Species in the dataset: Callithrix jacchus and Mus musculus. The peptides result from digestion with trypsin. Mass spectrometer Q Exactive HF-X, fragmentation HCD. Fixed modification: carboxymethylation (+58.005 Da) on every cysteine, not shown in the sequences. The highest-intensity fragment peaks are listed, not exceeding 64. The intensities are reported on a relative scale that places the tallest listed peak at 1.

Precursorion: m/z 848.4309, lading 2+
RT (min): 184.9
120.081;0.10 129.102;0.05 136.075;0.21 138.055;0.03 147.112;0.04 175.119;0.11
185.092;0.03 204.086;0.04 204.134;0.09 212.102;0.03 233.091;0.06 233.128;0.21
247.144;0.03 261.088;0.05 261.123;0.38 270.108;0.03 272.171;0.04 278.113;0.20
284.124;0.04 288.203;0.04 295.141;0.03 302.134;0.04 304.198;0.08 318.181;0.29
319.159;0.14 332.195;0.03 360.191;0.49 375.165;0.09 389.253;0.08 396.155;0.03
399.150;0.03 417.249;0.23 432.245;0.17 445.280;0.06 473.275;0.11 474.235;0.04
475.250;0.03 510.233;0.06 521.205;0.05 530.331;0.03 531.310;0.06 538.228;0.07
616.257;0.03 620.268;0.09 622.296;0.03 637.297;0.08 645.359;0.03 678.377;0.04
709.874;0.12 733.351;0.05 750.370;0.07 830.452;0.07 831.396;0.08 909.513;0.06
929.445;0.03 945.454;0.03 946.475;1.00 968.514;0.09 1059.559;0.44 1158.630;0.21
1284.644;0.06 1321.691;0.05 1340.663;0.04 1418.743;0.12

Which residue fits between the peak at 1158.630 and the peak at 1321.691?
The spacing of 163.061 matches tyrosine (Y), whose residue mass is 163.063.

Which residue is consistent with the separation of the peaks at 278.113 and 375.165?
The residue mass of proline (P) is 97.053, which matches the gap of 97.052.

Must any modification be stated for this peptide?
Modifications to report: none.

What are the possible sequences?
1. YNPYVLPVQCTGKR, probability 99%

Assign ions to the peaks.
- y8, 946.475
- int PYV, 360.191
- y9, 1059.559
- int PY, 261.123
- immonium Y, 136.075
- int PY-CO, 233.128
- y10, 1158.630
- b2, 278.113
- y12, 1418.743
- y12++, 709.874
- y1, 175.119
- int PYVL, 473.275
- b5-NH3, 620.268
- b3, 375.165
- b5, 637.297
- b4, 538.228
- a4, 510.233
- b6-NH3, 733.351
- y11, 1321.691
- b4-NH3, 521.205
- b2-NH3, 261.088
- int NPYV, 474.235
- int NP, 212.102
- y5, 622.296
- y8-NH3, 929.445

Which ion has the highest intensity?
m/z 946.475 corresponds to y8, i.e. the last 8 residues (PVQCTGKR), charge 1+.

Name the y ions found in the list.
y1, y5, y8, y9, y10, y11 and y12.